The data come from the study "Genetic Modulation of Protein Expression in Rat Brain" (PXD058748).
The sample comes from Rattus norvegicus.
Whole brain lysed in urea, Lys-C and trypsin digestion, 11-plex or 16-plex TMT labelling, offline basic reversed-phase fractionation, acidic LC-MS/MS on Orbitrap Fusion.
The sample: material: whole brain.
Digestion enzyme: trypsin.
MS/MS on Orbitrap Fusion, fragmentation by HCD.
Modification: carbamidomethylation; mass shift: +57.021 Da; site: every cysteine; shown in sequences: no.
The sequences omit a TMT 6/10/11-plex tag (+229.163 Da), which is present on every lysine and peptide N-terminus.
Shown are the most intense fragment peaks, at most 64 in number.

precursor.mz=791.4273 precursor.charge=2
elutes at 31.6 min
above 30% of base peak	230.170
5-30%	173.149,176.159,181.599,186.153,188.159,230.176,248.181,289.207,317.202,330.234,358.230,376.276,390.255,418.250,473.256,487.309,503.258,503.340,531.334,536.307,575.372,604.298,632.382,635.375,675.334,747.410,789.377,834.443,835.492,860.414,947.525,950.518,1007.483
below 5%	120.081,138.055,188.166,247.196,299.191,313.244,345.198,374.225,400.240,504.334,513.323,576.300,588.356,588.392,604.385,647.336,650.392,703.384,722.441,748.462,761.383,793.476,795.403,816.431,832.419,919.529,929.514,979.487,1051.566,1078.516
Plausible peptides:
#1 QDMANAFAQK, 99%
PTMs: only the fixed ones
Elemental formula: C63[13C]8H114N16[15N]2O20S
Bond coverage: 9 of 9
Source protein: Engulfment and cell motility 2 (Elmo2, A0A8I6G6K9)
Protein positions: 266-275
Neutral mass: 1580.840 Da
Stretches of unproven order: none
Peak labels: {"376.276": "y1", "504.334": "y2", "575.372": "y3", "722.441": "y4", "793.476": "y5", "358.230": "b1", "473.256": "b2", "604.298": "b3", "675.334": "b4", "789.377": "b5", "860.414": "b6", "1007.483": "b7", "1078.516": "b8", "487.309": "y2-NH3", "330.234": "a1", "576.300": "a3", "647.336": "a4", "761.383": "a5", "832.419": "a6", "979.487": "a7", "120.081": "imm F", "230.170": "tag ion"}
Looks chimeric with: STLTDSLVCK, 2+, precursor 791.45. Ions: b2 418.250, b3 531.334, y2 536.307, b4 632.382, y3 635.375, b5 747.410, y4 748.462, b6 834.443, y5 835.492, b7 947.525, y6 950.518, y7 1051.566